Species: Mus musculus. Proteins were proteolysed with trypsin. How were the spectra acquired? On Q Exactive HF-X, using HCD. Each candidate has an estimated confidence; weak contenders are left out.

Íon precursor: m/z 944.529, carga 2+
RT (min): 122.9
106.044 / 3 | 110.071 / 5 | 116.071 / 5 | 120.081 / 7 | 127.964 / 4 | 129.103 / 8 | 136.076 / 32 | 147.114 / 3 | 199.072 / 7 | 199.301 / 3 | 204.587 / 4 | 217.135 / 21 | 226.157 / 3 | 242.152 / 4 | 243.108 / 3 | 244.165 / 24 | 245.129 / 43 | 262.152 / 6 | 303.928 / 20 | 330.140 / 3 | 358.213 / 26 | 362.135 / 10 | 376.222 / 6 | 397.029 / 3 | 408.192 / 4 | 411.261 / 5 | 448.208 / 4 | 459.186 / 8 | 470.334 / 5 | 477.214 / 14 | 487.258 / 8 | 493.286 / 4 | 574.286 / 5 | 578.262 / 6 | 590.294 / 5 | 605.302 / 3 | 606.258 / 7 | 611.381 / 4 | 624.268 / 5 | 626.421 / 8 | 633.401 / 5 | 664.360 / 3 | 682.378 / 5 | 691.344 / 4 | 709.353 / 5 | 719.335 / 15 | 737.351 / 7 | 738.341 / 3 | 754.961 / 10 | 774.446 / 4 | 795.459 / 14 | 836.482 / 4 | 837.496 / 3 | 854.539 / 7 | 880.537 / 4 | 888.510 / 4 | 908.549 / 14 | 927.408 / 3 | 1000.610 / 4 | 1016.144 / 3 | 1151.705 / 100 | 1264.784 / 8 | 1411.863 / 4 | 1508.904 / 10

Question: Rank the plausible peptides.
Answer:
1) ESYPFLPTVIDGVLLPK (prob. 0.99)

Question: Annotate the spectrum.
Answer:
120.081	F immonium
129.103	y1-H2O+
136.076	Y immonium
147.114	y1+
199.072	b2-H2O+
217.135	internal PF-CO
226.157	y2-H2O+
244.165	y2+
245.129	internal PF
358.213	internal PFL
362.135	b3-H2O+
408.192	internal YPF
411.261	internal LPTV
459.186	b4-H2O+
470.334	y4+
606.258	b5-H2O+
624.268	b5+
626.421	y6+
709.353	a6+
719.335	b6-H2O+
737.351	b6+
754.961	y14++
836.482	y15++
837.496	y8-NH3+
854.539	y8+
1151.705	y11+
1264.784	y12+
1411.863	y13+
1508.904	y14+

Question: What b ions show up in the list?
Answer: b5 and b6.

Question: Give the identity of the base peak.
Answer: Ion y11+ is the peak at m/z 1151.705: the last 11 residues (PTVIDGVLLPK), charge 1+.

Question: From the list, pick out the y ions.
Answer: y1, y2, y4, y6, y8, y11, y12, y13, y14 and y15.

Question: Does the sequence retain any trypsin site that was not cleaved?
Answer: None present.